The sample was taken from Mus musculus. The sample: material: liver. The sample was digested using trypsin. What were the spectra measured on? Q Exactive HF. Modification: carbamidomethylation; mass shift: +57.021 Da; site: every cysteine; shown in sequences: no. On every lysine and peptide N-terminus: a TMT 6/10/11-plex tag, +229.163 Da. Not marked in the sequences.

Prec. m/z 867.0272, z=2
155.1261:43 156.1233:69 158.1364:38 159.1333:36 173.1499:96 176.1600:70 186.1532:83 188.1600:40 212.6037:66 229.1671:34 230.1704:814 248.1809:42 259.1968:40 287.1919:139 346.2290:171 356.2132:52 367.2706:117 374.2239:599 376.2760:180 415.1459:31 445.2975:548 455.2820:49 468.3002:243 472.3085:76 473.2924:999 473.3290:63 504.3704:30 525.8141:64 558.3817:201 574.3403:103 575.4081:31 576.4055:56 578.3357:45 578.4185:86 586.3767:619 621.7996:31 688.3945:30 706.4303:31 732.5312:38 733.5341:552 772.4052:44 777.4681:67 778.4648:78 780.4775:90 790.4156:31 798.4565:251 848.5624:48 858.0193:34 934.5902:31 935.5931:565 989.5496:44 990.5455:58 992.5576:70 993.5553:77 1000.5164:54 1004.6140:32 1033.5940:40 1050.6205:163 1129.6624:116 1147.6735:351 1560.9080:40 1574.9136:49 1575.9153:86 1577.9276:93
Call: GSVLPN(deam)SDKK
Conf.: 99%
Mass error: +3.4 ppm; Taxon: Mus musculus; Observed mass: 1732.040 Da
Ions assigned: 230.1704 [intact tag], 259.1968 [a1+], 287.1919 [b1+], 346.2290 [a2+], 356.2132 [b2-H2O+], 374.2239 [b2+], 376.2760 [y1+], 415.1459 [internal-PN(deam)SD], 445.2975 [a3+], 455.2820 [b3-H2O+], 473.2924 [b3+], 525.8141 [y5++], 558.3817 [a4+], 574.3403 [y6++], 586.3767 [b4+], 733.5341 [y2+], 772.4052 [internal-PN(deam)SDK], 798.4565 [b6+], 848.5624 [y3+], 858.0193 [precursor-H2O++], 935.5931 [y4+], 1000.5164 [b8+], 1033.5940 [y5-NH3+], 1050.6205 [y5+], 1129.6624 [y6-H2O+], 1147.6735 [y6+]